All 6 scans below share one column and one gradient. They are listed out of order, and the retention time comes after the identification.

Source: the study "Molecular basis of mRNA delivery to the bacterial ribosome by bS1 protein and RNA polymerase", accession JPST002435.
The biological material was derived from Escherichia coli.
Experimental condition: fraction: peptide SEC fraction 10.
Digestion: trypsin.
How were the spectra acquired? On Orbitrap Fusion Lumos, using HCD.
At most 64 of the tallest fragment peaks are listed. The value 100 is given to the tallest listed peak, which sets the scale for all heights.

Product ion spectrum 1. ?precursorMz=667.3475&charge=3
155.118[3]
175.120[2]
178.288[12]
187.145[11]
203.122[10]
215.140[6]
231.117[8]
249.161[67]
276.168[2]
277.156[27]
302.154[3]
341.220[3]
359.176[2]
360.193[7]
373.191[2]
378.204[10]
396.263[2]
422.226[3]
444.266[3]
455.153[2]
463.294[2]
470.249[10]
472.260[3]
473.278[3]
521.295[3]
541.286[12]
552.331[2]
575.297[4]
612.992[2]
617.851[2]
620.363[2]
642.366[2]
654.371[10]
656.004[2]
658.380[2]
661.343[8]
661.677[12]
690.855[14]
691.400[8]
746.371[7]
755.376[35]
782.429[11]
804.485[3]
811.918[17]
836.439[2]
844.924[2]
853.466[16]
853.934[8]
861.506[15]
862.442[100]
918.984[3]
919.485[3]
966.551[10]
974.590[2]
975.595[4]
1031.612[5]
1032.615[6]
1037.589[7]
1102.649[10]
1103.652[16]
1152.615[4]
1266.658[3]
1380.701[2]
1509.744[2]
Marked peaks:
y1: 175.12
y2: 276.17
y4: 470.25
y5: 541.29
y6: 654.37
y7: 782.43
y8: 853.47
y9: 966.55
y10: 1037.59
y11: 1152.62
y12: 1266.66
y13: 1380.70
y13++: 690.86
y14: 1509.74
y14++: 755.38
y15++: 811.92
y16++: 862.44
y16+++: 575.30
y17++: 918.98
y17+++: 612.99
b2: 277.16
b3: 378.20
y8-NH3: 836.44
y14-H2O++: 746.37
b3-H2O: 360.19
b4-H2O: 473.28
b16-H2O++: 853.93
a2: 249.16
prec-H2O+++: 661.34
prec-NH3+++: 661.68
internal-IT-CO: 187.15
internal-IT: 215.14
y17++ iso1: 919.49
Assignment: YITIENNDALAQLAGHTR 99%
tR = 67.9 min

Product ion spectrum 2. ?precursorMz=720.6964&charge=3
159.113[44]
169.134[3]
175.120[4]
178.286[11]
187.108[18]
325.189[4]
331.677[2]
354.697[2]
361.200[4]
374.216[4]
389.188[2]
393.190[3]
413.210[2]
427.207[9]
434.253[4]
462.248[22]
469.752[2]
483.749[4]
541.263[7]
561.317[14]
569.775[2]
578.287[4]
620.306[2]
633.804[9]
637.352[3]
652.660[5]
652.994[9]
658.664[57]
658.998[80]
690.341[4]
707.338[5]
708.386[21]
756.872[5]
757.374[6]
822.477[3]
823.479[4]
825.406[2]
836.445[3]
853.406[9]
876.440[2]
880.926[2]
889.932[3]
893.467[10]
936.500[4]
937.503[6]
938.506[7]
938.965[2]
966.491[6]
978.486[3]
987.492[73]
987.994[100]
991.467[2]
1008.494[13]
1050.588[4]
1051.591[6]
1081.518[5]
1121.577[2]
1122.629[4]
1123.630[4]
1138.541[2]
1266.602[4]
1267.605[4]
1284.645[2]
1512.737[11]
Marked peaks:
y1: 175.12
y2: 361.20
y3: 462.25
y4: 561.32
y5: 708.39
y5++: 354.70
y6: 836.45
y7: 893.47
y8: 1008.49
y9: 1121.58
y10: 1284.65
y12: 1512.74
y12++: 756.87
y13++: 825.41
y15++: 938.97
y16++: 987.49
y16+++: 658.66
b2: 187.11
b8: 876.44
y8-NH3: 991.47
y14-NH3++: 880.93
y16-H2O++: 978.49
a2: 159.11
internal-PVQ: 325.19
internal-PVQHPM: 690.34
y16+++ iso1: 659.00
y12++ iso1: 757.37
y16++ iso1: 987.99
Assignment: SVPVQHPMYIDGQFVTWR 99%
tR = 71.2 min

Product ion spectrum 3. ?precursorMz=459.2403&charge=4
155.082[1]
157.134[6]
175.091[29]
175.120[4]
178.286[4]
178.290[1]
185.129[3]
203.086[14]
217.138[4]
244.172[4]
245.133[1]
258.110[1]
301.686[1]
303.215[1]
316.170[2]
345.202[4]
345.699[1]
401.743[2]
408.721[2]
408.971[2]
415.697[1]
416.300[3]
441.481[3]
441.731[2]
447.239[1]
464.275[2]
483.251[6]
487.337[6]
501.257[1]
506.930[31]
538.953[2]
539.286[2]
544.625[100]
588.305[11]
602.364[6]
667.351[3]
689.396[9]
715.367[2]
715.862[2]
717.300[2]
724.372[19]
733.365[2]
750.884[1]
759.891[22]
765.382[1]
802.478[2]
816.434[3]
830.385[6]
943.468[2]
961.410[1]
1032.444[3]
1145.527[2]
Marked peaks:
y1: 175.12
y2: 303.22
y3: 416.30
y4: 487.34
y4++: 244.17
y5: 602.36
y5++: 301.69
y6: 689.40
y6++: 345.20
y7: 802.48
y7++: 401.74
y11++: 667.35
y12++: 724.37
y12+++: 483.25
y13++: 759.89
y13+++: 506.93
y14++: 816.43
y14+++: 544.63
y14++++: 408.72
y15+++: 588.31
y15++++: 441.48
b2: 203.09
b3: 316.17
y12-H2O++: 715.37
y12-NH3++: 715.86
y13-H2O++: 750.88
a2: 175.09
internal-LA-CO: 157.13
internal-LA: 185.13
internal-ML-CO: 217.14
internal-ML: 245.13
y14++++ iso1: 408.97
y15++++ iso1: 441.73
Assignment: AMLANMRDELSDALKR 99%
tR = 64.4 min

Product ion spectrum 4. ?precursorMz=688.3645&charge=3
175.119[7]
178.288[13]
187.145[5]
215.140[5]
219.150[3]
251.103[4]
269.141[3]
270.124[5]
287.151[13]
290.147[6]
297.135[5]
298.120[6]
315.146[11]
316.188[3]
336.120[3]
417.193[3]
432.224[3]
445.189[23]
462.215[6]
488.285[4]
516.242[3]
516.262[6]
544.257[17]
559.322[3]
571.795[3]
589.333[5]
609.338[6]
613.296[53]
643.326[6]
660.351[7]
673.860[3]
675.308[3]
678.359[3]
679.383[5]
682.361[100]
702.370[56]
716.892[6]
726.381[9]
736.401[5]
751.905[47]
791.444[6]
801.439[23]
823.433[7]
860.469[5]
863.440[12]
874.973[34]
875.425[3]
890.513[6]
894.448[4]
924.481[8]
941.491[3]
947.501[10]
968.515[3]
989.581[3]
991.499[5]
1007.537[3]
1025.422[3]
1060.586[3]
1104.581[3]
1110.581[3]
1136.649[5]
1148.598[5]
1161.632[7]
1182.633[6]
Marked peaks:
y1: 175.12
y2: 290.15
y4: 516.24
y5: 613.30
y6: 726.38
y7: 863.44
y7++: 432.22
y8: 991.50
y9: 1104.58
y10++: 609.34
y11++: 673.86
y12++: 702.37
y13++: 751.91
y14++: 801.44
y15++: 874.97
b2: 315.15
b3: 462.22
b5: 660.35
b2-H2O: 297.14
b2-NH3: 298.12
b3-NH3: 445.19
b4-NH3: 544.26
b5-NH3: 643.33
b8-H2O: 941.49
b10-H2O: 1182.63
b12-H2O++: 716.89
a2: 287.15
prec-H2O+++: 682.36
Assignment: QWFVVGELLQHLPPEDR 99%
Looks chimeric with: DYGVGSDVYSVTSFTELAR [z=3] - b3 336.12, y4 488.29, y5 589.33, y6 736.40, y7 823.43, y8 924.48, y10 1110.58
tR = 97.1 min

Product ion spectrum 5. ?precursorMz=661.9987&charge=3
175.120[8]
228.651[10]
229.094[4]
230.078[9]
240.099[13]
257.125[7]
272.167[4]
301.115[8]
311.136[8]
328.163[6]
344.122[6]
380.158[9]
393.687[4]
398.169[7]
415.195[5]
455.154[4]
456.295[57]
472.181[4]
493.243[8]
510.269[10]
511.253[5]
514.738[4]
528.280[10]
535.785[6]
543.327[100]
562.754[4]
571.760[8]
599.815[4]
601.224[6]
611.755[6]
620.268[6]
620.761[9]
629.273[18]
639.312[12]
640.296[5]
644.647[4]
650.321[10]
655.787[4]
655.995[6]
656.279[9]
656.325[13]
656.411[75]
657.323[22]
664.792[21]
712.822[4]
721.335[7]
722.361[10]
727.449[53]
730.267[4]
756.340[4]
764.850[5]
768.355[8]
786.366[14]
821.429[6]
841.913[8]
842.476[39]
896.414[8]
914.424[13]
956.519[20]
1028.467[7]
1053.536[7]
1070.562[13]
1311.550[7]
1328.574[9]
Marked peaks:
y1: 175.12
y4: 456.30
y4++: 228.65
y5: 543.33
y5++: 272.17
y6: 656.41
y7: 727.45
y8: 842.48
y9: 956.52
y10: 1070.56
y10++: 535.79
y11++: 599.82
b2: 257.13
b3: 328.16
b4: 415.20
b5: 528.28
b6: 657.32
b7: 786.37
b8: 914.42
b9: 1028.47
b12: 1328.57
y10-NH3: 1053.54
b2-NH3: 240.10
b3-NH3: 311.14
b4-NH3: 398.17
b5-H2O: 510.27
b5-NH3: 511.25
b6-H2O: 639.31
b6-NH3: 640.30
b7-H2O: 768.36
b8-H2O: 896.41
b12-NH3: 1311.55
prec-H2O+++: 656.00
prec-NH3+++: 656.33
internal-NN: 229.09
internal-ND: 230.08
internal-NDA: 301.12
internal-NND: 344.12
internal-QNND: 472.18
Assignment: QQASLEEQNNDALSPAIR 99%
tR = 53.8 min

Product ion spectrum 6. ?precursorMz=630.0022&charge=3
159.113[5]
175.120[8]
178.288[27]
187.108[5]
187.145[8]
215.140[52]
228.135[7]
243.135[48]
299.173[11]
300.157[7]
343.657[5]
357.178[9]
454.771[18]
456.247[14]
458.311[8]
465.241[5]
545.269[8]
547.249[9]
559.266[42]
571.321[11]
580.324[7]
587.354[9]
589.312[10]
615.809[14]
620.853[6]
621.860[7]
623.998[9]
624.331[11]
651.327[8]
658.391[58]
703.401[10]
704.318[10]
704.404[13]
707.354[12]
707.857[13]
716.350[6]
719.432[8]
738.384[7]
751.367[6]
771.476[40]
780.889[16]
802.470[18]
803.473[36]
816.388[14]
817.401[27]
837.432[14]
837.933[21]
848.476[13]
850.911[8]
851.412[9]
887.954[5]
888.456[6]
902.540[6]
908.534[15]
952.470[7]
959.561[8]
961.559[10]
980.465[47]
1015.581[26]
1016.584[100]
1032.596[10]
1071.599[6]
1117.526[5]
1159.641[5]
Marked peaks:
y1: 175.12
y4: 458.31
y5: 587.35
y6: 658.39
y7: 771.48
y8: 908.53
y8++: 454.77
y9: 1071.60
b6: 704.32
b7: 817.40
b8: 980.47
b9: 1117.53
b9++: 559.27
b10++: 615.81
b11++: 651.33
b13++: 751.37
b6-H2O++: 343.66
a8: 952.47
prec-H2O+++: 624.00
prec-NH3+++: 624.33
Assignment: RSC[+57.0215]QTALYHIAEALVR 99%
tR = 63.8 min